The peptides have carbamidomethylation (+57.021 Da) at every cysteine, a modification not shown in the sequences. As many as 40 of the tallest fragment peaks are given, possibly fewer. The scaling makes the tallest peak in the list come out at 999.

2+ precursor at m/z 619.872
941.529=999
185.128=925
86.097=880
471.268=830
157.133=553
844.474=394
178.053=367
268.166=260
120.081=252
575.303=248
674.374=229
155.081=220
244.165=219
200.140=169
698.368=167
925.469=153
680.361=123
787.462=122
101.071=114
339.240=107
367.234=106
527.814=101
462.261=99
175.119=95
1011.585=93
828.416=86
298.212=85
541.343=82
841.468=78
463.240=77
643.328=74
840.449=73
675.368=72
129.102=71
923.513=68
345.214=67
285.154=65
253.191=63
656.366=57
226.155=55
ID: ALLPGLVTETPK (99%)
Mods: none
Chemical formula: C57H99N13O17
Calculated monoisotopic mass: 1237.7282 Da
Share of listed intensity explained: 74%
Backbone bonds with an ion: 8 of 11
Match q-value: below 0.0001
Source protein: peptidyl-tRNA hydrolase (RAM_39700, A0A9R0P4V7)
Position in protein: 121-132
Protein's organism: Amycolatopsis mediterranei
Observed mass: 1237.729 Da
Order not fixed by the main ion series: A1-L2, T8-E9, P11-K12
Annotation:
  941.529 y9
  185.128 b2
  86.097 Imm-L/I
  471.268 y9++
  157.133 a2
  844.474 y8
  268.166 int. LPG
  575.303 y5
  674.374 y6
  155.081 int. PG
  244.165 y2
  787.462 y7
  367.234 int. PGLV
  527.814 y10++
  462.261 y9-H2O++
  298.212 b3
  129.102 y1-H2O
  923.513 y9-H2O
  345.214 y3
  656.366 y6-H2O
  226.155 y2-H2O

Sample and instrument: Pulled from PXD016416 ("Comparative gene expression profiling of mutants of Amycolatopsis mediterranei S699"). Sample organism: Amycolatopsis mediterranei S699. Recorded for this sample: material: cells. The protein sample was treated with trypsin for digestion. The instrument used was Q Exactive.